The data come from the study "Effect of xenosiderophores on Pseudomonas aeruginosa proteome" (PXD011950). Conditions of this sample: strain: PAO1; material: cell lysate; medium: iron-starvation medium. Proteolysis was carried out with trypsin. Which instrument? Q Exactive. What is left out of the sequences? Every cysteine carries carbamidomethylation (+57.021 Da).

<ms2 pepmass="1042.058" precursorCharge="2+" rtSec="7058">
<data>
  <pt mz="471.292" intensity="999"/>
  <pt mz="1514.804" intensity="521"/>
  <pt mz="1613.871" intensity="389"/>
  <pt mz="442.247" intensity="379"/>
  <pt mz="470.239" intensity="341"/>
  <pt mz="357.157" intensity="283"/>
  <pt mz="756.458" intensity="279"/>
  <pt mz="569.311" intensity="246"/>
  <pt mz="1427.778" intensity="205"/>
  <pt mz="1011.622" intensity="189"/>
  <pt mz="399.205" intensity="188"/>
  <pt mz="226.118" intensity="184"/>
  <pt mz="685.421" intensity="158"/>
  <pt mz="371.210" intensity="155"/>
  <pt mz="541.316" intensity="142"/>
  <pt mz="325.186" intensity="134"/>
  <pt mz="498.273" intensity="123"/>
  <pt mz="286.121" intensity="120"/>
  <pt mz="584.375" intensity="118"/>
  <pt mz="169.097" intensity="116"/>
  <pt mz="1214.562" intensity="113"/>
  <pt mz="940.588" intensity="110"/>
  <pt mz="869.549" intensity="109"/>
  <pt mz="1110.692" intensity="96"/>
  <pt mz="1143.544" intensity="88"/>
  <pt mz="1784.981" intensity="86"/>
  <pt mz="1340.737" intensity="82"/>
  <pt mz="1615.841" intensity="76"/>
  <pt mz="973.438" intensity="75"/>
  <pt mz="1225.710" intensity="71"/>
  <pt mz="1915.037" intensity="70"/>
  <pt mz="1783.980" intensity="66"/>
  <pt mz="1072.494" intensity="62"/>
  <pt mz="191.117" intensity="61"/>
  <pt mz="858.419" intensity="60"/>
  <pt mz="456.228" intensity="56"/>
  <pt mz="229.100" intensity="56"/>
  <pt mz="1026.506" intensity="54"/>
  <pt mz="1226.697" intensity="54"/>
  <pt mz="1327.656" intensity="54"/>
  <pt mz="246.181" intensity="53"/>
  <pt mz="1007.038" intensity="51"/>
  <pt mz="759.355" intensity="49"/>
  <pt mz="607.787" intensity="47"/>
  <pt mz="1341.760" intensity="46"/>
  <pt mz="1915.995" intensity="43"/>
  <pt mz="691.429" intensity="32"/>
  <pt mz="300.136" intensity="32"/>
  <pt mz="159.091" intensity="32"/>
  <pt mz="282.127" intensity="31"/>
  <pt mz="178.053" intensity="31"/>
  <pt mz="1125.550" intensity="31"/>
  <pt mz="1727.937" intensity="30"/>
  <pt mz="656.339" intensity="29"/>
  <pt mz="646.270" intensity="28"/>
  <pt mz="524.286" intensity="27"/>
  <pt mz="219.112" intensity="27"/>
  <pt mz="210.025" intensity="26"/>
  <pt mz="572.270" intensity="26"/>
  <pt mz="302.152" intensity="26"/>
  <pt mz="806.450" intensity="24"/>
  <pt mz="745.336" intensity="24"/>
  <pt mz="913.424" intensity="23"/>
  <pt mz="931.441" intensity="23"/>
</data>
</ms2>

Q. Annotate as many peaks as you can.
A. 471.292 (y4), 1514.804 (y15), 1613.871 (y16), 442.247 (a5), 470.239 (b5), 357.157 (b4), 756.458 (y7), 569.311 (b6), 1427.778 (y14), 1011.622 (y10), 399.205 (PMGI internal), 226.118 (PQ internal), 685.421 (y6), 541.316 (a6), 325.186 (PQV internal), 498.273 (PMGIV internal), 286.121 (PMG internal), 584.375 (y5), 169.097 (b2), 1214.562 (b13), 940.588 (y9), 869.549 (y8), 1110.692 (y11), 1143.544 (b12), 1784.981 (y18 13C), 1340.737 (y13), 973.438 (b10), 1225.710 (y12), 1915.037 (y19), 1783.980 (y18), 1072.494 (b11), 858.419 (b9), 229.100 (PM internal), 1327.656 (b14), 246.181 (y2), 300.136 (b3), 282.127 (b3-H2O), 656.339 (b7), 302.152 (MGI internal)

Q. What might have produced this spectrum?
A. APMGIVSSDDVAAIATLPQVK [0.99]

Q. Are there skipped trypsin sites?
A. No, none.